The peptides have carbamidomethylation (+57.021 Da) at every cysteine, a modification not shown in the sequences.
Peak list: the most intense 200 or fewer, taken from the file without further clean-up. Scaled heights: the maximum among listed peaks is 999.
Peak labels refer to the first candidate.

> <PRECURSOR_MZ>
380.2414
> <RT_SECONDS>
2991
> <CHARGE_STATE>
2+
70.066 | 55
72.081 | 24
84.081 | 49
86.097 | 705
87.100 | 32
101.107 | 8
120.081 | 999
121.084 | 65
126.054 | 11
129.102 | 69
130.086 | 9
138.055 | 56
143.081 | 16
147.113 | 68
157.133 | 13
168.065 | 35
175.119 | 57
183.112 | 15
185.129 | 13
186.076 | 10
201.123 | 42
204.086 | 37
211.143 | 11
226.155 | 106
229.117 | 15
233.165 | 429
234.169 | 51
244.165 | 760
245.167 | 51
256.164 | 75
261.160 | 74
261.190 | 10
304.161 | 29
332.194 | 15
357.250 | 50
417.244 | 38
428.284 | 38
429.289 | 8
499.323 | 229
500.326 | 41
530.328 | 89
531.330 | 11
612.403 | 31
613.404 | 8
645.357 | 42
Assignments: 70.066 immonium P, 84.081 immonium K-NH3, 86.097 immonium L/I, 87.100 immonium L/I 13C, 101.107 immonium K, 120.081 immonium F, 121.084 immonium F 13C, 129.102 y(1)-H2O, 130.086 y(1)-NH3, 143.081 int. AA, 147.113 y(1), 157.133 int. LA-CO, 185.129 int. LA, 211.143 int. LP, 226.155 y(2)-H2O, 233.165 a(2), 234.169 a(2) 13C, 244.165 y(2), 245.167 y(2) 13C, 256.164 int. LAA, 261.160 b(2), 332.194 b(3), 357.250 y(3), 428.284 y(4), 429.289 y(4) 13C, 499.323 y(5), 500.326 y(5) 13C, 612.403 y(6), 613.404 y(6) 13C
Proposed peptides:
  FLAALPK: high
Monoisotopic mass: 758.4691 Da | Share of listed intensity explained: 89% | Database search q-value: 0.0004 | Protein: Dyp-type peroxidase C-terminal domain-containing protein (DPMN_065845, A0A9D4BSD4) | Position in protein: 196-202 | Neutral mass: 758.468 Da | Order not shown by the fragments: none

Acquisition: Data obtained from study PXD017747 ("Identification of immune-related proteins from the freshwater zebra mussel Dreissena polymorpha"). organism=Dreissena polymorpha. Digested with trypsin. Source instrument: Q Exactive HF.